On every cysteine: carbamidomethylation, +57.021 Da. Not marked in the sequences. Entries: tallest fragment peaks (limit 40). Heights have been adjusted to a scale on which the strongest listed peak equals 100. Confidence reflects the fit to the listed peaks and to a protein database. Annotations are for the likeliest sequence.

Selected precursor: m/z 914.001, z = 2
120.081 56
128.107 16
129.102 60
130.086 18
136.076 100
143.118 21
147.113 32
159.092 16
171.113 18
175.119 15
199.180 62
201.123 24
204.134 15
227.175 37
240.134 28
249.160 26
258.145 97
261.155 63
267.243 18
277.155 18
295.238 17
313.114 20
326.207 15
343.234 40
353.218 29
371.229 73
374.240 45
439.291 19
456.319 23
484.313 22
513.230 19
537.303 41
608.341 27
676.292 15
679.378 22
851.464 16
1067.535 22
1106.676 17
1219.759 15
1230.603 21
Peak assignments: y1-H2O+ at 129.102, y1-NH3+ at 130.086, immonium Y at 136.076, internal GL-CO at 143.118, y1+ at 147.113, internal GL at 171.113, a2+ at 199.180, internal LS at 201.123, y2+ at 204.134, b2+ at 227.175, internal LSG-H2O at 240.134, internal LY-CO at 249.160, internal LSG at 258.145, y3+ at 261.155, internal LY at 277.155, a4+ at 343.234, b4-H2O+ at 353.218, b4+ at 371.229, y4+ at 374.240, a5+ at 456.319, b5+ at 484.313, y5+ at 537.303, y6+ at 608.341, y7+ at 679.378, y9+ at 851.464, y11+ at 1067.535, y12+ at 1230.603
Rank 1: ILSGLLYSETAAAYIGGK 99%
Elemental formula: C84H135N19O26
Calculated mass: 1825.9826 Da
Backbone bonds with an ion: 13 of 17
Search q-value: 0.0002
From protein: ABC transporter, ATP-binding/permease protein (TDE_0691, Q73PV5)
Residues: 368-385
Organism: Treponema denticola
Neutral mass: 1825.987 Da

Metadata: The sample analysed here came from Treponema denticola ATCC 35405. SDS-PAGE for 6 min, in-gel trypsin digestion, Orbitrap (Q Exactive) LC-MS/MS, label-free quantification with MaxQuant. Experimental condition: strain: ATCC 35405. Proteins were digested with trypsin. The spectra were recorded on Q Exactive.